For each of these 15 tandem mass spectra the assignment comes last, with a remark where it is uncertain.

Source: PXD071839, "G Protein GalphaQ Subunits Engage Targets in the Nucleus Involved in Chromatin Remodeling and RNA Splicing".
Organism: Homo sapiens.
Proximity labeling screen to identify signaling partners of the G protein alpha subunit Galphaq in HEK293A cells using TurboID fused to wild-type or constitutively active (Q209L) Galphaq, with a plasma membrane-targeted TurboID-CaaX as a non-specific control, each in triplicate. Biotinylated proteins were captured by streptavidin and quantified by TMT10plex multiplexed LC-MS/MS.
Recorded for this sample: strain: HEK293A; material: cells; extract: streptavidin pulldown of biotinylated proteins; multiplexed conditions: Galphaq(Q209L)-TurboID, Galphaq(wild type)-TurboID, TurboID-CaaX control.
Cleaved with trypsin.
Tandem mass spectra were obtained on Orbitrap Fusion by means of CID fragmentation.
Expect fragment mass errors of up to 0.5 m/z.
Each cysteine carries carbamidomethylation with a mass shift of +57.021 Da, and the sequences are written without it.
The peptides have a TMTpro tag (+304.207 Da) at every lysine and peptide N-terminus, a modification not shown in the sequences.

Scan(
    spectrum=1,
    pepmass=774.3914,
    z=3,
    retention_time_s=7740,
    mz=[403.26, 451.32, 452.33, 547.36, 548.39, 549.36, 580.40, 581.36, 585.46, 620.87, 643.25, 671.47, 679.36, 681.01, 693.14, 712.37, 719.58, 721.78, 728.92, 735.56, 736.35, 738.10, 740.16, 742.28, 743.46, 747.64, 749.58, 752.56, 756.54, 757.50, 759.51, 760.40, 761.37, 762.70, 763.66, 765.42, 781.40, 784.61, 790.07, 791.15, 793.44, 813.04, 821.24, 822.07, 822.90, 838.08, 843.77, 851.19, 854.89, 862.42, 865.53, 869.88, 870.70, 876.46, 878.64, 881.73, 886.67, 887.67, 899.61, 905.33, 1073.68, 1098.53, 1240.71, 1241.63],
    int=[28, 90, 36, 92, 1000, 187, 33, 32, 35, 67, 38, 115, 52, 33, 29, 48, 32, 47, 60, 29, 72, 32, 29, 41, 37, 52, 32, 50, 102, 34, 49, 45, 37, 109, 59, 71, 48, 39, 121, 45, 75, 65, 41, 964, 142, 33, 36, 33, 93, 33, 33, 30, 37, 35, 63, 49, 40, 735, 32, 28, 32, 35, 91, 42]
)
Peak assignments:
mz,ion
451.32,y1
548.39,y2
549.36,y2 13C
671.47,b10 2+
679.36,y3
736.35,y4
762.70,y12-NH3 2+
781.40,b4
822.07,b13 2+
865.53,y5
887.67,b14 2+
1098.53,b7
1240.71,b9
1241.63,b9 13C
Proposed peptides:
1) FETVGMEAATDEGMPK - 99%
Mass error: -2.3 ppm

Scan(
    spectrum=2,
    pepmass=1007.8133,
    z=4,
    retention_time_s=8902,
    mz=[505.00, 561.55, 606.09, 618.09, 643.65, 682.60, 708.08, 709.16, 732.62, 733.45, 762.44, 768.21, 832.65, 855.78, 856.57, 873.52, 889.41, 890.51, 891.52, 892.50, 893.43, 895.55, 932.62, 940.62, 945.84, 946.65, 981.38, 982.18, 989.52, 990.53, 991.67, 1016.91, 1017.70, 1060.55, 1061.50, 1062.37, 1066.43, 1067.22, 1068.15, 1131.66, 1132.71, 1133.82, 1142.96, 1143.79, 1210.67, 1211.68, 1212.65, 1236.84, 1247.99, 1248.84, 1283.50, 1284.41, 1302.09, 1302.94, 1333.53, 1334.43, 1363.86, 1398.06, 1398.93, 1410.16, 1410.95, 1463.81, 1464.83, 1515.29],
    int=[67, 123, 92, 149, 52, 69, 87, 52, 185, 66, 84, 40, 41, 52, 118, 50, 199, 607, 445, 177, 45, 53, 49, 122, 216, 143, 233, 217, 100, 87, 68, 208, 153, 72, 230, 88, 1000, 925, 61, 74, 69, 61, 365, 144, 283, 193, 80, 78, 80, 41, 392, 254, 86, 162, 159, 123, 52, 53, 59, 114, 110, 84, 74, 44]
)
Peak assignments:
mz,ion
561.55,b8 2+
606.09,y11 2+
618.09,b9 2+
732.62,y14 2+
889.41,y22 3+
895.55,b6
1061.50,b14 2+
1142.96,b15 2+
1210.67,y11
1211.68,y11 13C
1247.99,b17 2+
1283.50,b18 2+
1333.53,y22 2+
1363.86,b10
1398.06,y23 2+
1410.16,b21 2+
1463.81,y14
1464.83,y14 13C
Proposed peptides:
1) SIFGDALLIEPLDKYPLAPGVPLPSPQDLMGR - 90%
Mass error: -2.8 ppm

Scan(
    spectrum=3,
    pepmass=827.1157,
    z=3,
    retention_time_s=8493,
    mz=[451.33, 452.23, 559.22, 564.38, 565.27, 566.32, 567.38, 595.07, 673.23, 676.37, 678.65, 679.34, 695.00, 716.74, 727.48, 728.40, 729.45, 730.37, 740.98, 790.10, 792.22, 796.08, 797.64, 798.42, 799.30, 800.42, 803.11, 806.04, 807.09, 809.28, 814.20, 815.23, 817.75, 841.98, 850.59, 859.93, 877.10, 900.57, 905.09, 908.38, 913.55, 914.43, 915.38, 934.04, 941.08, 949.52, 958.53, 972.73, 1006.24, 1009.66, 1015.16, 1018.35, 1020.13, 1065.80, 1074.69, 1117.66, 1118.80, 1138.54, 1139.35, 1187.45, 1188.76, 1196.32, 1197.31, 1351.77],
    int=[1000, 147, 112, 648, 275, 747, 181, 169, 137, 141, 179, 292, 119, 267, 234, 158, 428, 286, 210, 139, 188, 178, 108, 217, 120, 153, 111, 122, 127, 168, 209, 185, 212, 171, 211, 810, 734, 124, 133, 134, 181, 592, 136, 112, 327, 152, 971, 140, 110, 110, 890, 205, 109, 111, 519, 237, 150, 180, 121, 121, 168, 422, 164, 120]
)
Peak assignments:
mz,ion
451.33,y1
452.23,y1 13C
564.38,y2
565.27,y2 13C
595.07,b8 2+
676.37,b9 2+
727.48,y3
798.42,y4
799.30,y4 13C
877.10,b13 2+
913.55,y5
949.52,b14-H2O 2+
958.53,b14 2+
1015.16,b15 2+
1117.66,b7
1118.80,b7 13C
1188.76,b8
1351.77,b9
Proposed peptides:
1) DEDILQVAYSQDAYLK - 90%
Mass error: +4.6 ppm

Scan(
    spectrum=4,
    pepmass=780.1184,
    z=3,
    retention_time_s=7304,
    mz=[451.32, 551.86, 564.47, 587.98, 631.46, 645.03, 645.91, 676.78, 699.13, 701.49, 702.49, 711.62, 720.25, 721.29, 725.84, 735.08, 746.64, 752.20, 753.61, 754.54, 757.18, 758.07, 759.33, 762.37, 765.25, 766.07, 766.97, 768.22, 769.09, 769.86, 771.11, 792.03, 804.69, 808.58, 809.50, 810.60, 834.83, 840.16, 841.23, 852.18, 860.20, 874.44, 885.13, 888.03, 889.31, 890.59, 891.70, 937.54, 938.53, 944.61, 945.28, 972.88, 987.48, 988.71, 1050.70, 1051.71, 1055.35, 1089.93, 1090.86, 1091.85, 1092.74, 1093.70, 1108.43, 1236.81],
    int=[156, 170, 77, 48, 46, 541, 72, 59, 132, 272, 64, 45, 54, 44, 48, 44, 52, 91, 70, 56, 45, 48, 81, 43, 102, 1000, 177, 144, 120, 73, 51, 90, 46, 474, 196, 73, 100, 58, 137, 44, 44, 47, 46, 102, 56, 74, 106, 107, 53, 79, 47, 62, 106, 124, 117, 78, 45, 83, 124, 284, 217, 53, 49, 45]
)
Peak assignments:
mz,ion
451.32,y1
551.86,b4 2+
564.47,y2
645.03,b6 2+
701.49,b7 2+
766.07,b8 2+
808.58,y4
809.50,y4 13C
888.03,b10 2+
937.54,y5
938.53,y5 13C
944.61,b11 2+
987.48,b3
1050.70,y6
1051.71,y6 13C
1236.81,y8
Proposed peptides:
1) KYSDADIEPFLK - 99%
Mass error: -2.9 ppm

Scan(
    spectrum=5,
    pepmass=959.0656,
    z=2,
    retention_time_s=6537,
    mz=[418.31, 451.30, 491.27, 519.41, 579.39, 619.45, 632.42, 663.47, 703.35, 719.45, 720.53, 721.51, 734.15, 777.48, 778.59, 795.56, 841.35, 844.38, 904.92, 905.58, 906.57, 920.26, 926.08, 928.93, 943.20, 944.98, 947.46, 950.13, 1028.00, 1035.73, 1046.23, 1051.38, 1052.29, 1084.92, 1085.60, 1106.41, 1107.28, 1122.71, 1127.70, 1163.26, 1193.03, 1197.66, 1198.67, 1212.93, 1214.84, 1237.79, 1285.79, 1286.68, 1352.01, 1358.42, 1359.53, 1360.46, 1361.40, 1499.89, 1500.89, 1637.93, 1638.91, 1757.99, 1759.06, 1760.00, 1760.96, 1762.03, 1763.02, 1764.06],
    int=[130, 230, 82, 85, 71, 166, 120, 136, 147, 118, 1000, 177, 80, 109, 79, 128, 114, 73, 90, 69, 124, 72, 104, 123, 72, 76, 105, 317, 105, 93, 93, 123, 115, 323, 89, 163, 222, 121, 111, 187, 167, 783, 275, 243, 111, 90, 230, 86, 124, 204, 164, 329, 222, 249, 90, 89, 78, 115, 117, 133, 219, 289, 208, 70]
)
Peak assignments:
mz,ion
418.31,b1
451.30,y1
491.27,a2
519.41,b2
632.42,b3
720.53,y3
721.51,y3 13C
734.15,b10 2+
777.48,b4-H2O
795.56,b4
906.57,y5
950.13,p-H2O 2+
1035.73,y6
1122.71,y7
1197.66,b8
1198.67,b8 13C
1285.79,y8
1286.68,y8 13C
1499.89,y10
1500.89,y10 13C
Proposed peptides:
1) LTIYSEADLRK - 99%
Mass error: -3.2 ppm

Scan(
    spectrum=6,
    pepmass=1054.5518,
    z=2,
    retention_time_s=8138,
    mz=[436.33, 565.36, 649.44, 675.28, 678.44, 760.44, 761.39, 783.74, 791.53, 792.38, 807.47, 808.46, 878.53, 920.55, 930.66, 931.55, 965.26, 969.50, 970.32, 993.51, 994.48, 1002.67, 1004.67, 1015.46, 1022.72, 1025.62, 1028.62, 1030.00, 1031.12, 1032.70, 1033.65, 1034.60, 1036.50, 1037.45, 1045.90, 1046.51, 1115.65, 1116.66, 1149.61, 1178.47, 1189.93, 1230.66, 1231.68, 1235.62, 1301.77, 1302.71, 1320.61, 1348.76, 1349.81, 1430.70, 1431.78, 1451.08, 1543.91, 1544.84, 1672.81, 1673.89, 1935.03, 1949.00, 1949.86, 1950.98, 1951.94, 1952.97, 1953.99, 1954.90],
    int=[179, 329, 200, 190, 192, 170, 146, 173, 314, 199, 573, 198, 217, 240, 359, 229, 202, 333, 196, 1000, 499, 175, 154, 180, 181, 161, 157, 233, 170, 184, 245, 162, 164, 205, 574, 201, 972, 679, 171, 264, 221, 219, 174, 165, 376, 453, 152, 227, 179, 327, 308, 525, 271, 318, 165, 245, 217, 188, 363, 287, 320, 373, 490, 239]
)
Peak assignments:
mz,ion
436.33,b1
565.36,b2
678.44,b3
760.44,y6
807.47,b4
808.46,b4 13C
878.53,b5
930.66,y8
931.55,y8 13C
993.51,b6
994.48,b6 13C
1045.90,p-H2O 2+
1115.65,y10
1116.66,y10 13C
1178.47,b8
1230.66,y11
1231.68,y11 13C
1235.62,b9
1301.77,y12
1348.76,b10
1349.81,b10 13C
1430.70,y13
1431.78,y13 13C
1543.91,y14
1544.84,y14 13C
1672.81,y15
1673.89,b13-H2O
Proposed peptides:
1) MELEADNAGITEILER - 99%
Mass error: +4.7 ppm

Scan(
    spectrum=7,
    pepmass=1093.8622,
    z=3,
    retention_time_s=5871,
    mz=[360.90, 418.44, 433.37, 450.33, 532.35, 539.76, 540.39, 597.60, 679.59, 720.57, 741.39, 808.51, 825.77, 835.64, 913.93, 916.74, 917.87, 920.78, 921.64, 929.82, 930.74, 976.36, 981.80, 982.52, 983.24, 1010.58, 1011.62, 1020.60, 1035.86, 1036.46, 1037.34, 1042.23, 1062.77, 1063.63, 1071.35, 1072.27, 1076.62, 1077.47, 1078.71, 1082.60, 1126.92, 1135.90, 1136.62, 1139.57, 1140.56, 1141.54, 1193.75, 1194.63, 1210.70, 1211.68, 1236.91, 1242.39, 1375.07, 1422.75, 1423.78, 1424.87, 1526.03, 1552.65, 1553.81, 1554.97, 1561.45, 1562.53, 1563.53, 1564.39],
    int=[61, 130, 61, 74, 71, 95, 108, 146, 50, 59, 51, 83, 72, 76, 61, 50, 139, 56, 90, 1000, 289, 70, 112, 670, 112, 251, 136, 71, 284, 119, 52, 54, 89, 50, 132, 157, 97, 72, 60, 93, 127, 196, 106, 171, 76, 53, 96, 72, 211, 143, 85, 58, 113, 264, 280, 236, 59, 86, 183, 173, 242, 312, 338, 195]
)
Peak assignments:
mz,ion
360.90,y3 2+
418.44,y4 2+
433.37,b1
532.35,b2
597.60,y7 2+
679.59,b3
720.57,y3
808.51,b4
835.64,y4
929.82,y13 2+
982.52,a6
1010.58,b6
1011.62,b6 13C
1035.86,y15 2+
1071.35,y16 2+
1135.90,y17 2+
1139.57,b7
1140.56,b7 13C
1193.75,y7
1194.63,y7 13C
1210.70,b8
1211.68,b8 13C
1236.91,y19 2+
1375.07,y21 2+
1422.75,b10
Proposed peptides:
1) QVFESDEAPDGNSYQDDQDDLKR - 99%
Mass error: +5.7 ppm

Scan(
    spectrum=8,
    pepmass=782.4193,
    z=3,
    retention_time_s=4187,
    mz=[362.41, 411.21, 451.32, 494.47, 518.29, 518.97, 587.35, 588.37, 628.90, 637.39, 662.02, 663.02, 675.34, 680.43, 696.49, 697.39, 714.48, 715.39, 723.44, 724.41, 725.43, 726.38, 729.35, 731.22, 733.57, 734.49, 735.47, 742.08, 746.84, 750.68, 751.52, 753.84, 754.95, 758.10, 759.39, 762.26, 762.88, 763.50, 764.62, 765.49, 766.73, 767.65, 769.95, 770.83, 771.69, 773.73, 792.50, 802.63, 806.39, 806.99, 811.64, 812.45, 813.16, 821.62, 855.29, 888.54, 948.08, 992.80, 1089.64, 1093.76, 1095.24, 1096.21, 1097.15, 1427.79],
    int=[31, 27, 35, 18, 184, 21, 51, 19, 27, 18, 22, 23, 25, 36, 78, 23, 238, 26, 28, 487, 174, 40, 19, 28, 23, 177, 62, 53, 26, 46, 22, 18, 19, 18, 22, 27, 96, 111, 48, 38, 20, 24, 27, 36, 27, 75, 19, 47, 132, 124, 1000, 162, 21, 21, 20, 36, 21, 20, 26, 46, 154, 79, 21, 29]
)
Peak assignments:
mz,ion
362.41,b1
411.21,b5 2+
451.32,y1
587.35,b3
588.37,b3 13C
628.90,b10 2+
637.39,y3
714.48,y11 2+
724.41,b4
725.43,b4 13C
734.49,y4
735.47,y4 13C
742.08,b12 2+
762.88,y12 2+
806.39,b13 2+
811.64,y13 2+
821.62,b5
948.08,b16 2+
1089.64,y7
1427.79,y11
Proposed peptides:
1) GPQHPPPPSGPEEPGEK - 99%
Mass error: +2.2 ppm

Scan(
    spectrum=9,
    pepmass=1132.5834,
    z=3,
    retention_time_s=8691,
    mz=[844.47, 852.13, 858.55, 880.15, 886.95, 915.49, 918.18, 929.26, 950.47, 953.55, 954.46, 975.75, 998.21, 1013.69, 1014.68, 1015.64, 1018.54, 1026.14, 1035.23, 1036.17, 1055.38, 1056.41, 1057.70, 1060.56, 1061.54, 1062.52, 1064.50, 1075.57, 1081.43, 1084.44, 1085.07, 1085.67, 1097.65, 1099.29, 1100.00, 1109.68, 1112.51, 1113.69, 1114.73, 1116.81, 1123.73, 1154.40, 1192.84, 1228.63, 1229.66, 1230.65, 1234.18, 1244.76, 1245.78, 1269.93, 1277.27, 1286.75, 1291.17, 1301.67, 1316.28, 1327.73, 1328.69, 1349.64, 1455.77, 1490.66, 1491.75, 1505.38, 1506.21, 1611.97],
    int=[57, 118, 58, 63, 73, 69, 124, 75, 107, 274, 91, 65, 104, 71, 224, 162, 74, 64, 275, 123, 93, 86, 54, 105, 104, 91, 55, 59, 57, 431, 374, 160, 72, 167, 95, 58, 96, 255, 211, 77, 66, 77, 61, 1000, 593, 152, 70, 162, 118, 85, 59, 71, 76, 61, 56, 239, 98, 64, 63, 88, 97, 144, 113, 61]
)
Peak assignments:
mz,ion
844.47,b5
858.55,y7
918.18,b16 2+
953.55,b17 2+
1014.68,b7
1015.64,b7 13C
1026.14,b18-H2O 2+
1035.23,b18 2+
1060.56,y9
1075.57,b19-H2O 2+
1084.44,b19 2+
1113.69,b8
1114.73,b8 13C
1228.63,y11
1229.66,y11 13C
1234.18,b22 2+
1244.76,b9
1245.78,b9 13C
1269.93,b23 2+
1301.67,b10
1327.73,y12
1328.69,y12 13C
1490.66,y13
1491.75,y13 13C
1505.38,b27 2+
Proposed peptides:
1) NIAQIAVVMGSCTAGGAYVPAMADENIIVR - 90%
Mass error: -2.6 ppm

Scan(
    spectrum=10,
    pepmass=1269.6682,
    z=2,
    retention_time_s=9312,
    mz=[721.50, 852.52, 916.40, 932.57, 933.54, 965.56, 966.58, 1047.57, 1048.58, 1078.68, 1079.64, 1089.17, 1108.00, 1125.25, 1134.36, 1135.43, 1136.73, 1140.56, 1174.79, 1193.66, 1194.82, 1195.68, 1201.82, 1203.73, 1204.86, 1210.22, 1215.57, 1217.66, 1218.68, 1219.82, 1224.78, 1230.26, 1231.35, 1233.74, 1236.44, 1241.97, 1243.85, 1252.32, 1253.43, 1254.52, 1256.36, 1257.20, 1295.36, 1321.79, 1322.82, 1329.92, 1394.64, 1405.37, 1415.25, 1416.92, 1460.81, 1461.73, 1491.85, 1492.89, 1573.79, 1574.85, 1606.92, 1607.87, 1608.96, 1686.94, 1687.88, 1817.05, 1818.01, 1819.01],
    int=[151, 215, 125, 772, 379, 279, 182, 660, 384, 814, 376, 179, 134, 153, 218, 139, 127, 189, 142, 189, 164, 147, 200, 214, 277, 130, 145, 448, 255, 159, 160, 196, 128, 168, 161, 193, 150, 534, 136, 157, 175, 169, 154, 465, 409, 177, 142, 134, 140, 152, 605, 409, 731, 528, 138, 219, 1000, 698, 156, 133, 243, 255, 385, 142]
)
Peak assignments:
mz,ion
721.50,b4
852.52,b5
932.57,y8
933.54,y8 13C
965.56,b6
966.58,b6 13C
1047.57,y9
1048.58,y9 13C
1078.68,b7
1079.64,b7 13C
1193.66,b8
1194.82,b8 13C
1217.66,y11
1218.68,y11 13C
1321.79,b9
1322.82,b9 13C
1460.81,y13
1461.73,y13 13C
1491.85,b11
1492.89,b11 13C
1573.79,y14
1606.92,b12
1607.87,b12 13C
1686.94,y15
1817.05,b14
1818.01,y16
1819.01,y16 13C
Proposed peptides:
1) ESSLMLLDQGLDPLGYEIQL - 90%
Mass error: -1.6 ppm

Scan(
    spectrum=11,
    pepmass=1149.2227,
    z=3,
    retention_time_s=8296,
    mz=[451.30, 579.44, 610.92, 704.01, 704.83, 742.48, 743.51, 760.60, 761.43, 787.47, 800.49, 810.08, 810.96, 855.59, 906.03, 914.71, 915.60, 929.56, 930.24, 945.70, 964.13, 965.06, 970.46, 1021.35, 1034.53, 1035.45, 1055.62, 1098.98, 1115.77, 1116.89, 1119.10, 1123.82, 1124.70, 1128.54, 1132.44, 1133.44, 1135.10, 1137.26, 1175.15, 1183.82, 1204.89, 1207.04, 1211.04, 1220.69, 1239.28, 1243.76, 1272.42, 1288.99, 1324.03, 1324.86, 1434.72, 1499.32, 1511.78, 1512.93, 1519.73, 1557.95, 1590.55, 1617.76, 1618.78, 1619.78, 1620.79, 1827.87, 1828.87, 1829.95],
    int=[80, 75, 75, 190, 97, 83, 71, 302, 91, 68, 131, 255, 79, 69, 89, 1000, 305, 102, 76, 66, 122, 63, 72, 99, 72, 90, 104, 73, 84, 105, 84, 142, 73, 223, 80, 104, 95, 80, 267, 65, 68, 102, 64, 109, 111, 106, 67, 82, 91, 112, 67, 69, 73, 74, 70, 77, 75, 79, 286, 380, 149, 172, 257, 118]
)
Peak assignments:
mz,ion
451.30,y1
610.92,b8 2+
704.01,b9 2+
760.60,b10 2+
800.49,y4
810.08,b11 2+
914.71,y13 2+
964.13,y14 2+
1034.53,b6
1135.10,b17-H2O 2+
1207.04,y18 2+
1220.69,b8
1324.03,b20 2+
1519.73,b10
1617.76,y11
1618.78,b11
1827.87,y13
1828.87,b13
1829.95,b13 13C
Proposed peptides:
1) M[Oxidation]HCAVDGEWLVPIGQCLCQAGYEK - 90%
Mass error: -3.5 ppm

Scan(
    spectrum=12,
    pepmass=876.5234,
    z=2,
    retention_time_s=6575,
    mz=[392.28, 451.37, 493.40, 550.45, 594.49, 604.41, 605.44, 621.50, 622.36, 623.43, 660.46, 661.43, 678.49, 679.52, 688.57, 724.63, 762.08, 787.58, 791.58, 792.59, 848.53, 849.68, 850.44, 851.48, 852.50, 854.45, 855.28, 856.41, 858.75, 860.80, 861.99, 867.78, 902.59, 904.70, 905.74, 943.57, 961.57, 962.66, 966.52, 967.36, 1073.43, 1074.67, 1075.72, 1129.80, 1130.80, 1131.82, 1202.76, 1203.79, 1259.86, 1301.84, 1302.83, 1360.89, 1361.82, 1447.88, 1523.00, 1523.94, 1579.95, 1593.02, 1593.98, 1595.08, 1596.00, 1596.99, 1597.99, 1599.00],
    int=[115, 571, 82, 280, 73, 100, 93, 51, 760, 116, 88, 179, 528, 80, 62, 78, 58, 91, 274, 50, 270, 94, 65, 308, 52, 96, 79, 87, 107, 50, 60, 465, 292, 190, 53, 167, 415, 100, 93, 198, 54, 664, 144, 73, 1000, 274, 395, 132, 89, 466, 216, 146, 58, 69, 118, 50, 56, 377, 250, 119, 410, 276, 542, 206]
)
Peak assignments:
mz,ion
392.28,b1
451.37,y1
493.40,b2
550.45,y2
594.49,a3
604.41,b3-H2O
621.50,y8-H2O 2+
622.36,b3
623.43,b3 13C
660.46,y3-H2O
661.43,y3-NH3
678.49,y3
679.52,y3 13C
791.58,y4
792.59,y4 13C
848.53,b5
849.68,b5 13C
867.78,p-H2O 2+
904.70,y5
905.74,y5 13C
943.57,b6-H2O
961.57,b6
962.66,b6 13C
1074.67,b7
1075.72,b7 13C
1130.80,y7
1131.82,y7 13C
1202.76,b8
1203.79,b8 13C
1259.86,y8
1301.84,b9
1302.83,b9 13C
1360.89,y9
1361.82,y9 13C
Proposed peptides:
1) STEPELIQVK - 99%
Mass error: -0.2 ppm

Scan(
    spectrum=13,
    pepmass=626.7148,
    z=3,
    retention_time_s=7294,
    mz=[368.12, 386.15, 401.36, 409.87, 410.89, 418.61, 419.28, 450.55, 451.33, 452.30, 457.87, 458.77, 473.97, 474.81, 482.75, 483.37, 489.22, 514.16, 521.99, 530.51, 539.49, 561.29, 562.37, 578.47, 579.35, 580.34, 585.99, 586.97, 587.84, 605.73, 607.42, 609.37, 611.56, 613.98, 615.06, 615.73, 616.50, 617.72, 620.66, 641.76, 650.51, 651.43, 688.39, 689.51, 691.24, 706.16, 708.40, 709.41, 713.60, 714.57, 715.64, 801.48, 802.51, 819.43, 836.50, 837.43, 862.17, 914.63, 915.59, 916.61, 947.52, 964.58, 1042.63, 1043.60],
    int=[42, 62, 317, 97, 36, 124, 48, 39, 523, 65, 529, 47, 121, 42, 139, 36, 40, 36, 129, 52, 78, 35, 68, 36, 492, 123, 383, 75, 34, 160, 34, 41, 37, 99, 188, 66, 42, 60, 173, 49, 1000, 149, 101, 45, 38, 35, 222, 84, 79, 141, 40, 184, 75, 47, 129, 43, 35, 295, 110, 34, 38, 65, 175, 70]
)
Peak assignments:
mz,ion
401.36,b5 2+
451.33,y1
452.30,y1 13C
457.87,b6 2+
473.97,y5-H2O 2+
482.75,y5 2+
521.99,b7 2+
539.49,y6 2+
562.37,y2-NH3
579.35,y2
580.34,y2 13C
585.99,b8 2+
620.66,p-H2O 3+
650.51,b9 2+
688.39,b4
689.51,b4 13C
708.40,y3
709.41,y3 13C
714.57,b10 2+
801.48,b5
802.51,b5 13C
819.43,y4-NH3
836.50,y4
837.43,y4 13C
914.63,b6
915.59,b6 13C
947.52,y5-NH3
964.58,y5
1042.63,b7
1043.60,b7 13C
Proposed peptides:
1) IAAQLLQQEQK - 99%
Mass error: -0.3 ppm

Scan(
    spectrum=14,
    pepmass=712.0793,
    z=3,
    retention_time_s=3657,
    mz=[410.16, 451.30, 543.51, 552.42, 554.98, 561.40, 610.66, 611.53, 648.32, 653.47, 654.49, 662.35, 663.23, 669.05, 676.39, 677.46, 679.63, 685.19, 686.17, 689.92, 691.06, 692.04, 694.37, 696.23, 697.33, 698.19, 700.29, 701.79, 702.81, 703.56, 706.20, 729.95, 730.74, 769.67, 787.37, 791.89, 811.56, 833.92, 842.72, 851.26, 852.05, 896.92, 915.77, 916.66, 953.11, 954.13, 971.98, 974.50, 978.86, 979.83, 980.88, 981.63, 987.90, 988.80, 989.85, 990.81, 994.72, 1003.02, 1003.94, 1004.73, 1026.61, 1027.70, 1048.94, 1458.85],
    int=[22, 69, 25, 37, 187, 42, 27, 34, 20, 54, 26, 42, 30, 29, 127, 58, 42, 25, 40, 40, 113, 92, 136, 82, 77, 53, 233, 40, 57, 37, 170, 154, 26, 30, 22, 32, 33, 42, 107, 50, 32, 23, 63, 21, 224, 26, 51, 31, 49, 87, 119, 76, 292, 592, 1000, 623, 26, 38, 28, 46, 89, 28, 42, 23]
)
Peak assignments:
mz,ion
451.30,y1
552.42,y2
554.98,b4 2+
653.47,y3
654.49,y3 13C
662.35,b7 2+
706.20,p-H2O 3+
791.89,b10 2+
811.56,y5
842.72,b11 2+
1026.61,y8
1027.70,y8 13C
Proposed peptides:
1) KQQDGGTTGTTK - 60%
2) QQDGGTTGTTKK - 10%
The evidence is split between these peptides.

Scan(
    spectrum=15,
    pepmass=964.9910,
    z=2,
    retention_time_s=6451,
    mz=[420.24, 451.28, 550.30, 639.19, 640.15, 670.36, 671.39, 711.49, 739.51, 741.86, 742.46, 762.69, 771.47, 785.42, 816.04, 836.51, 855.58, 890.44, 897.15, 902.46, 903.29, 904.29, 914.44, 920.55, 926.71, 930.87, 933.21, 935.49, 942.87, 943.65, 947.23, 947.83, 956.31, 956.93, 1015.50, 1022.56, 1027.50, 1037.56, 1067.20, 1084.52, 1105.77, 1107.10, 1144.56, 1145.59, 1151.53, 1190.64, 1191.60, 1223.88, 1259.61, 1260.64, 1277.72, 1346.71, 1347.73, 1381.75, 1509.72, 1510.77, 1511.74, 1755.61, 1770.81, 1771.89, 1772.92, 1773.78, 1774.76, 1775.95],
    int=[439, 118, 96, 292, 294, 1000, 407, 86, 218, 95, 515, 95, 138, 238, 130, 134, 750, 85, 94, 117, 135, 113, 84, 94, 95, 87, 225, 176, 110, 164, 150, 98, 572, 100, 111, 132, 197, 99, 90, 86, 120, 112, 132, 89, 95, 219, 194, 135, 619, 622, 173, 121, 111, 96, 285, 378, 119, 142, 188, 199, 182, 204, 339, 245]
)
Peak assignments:
mz,ion
420.24,b1
670.36,y6
671.39,y6 13C
711.49,a4
739.51,b4
785.42,y7
902.46,b5
914.44,y8
956.31,p-H2O 2+
1015.50,b6
1027.50,y9
1144.56,b7
1145.59,b7 13C
1190.64,y10
1191.60,y10 13C
1259.61,b8
1346.71,y12
1347.73,y12 13C
1509.72,y13
Proposed peptides:
1) DYGVYLEDSGHTLR - 99%
Mass error: +3.8 ppm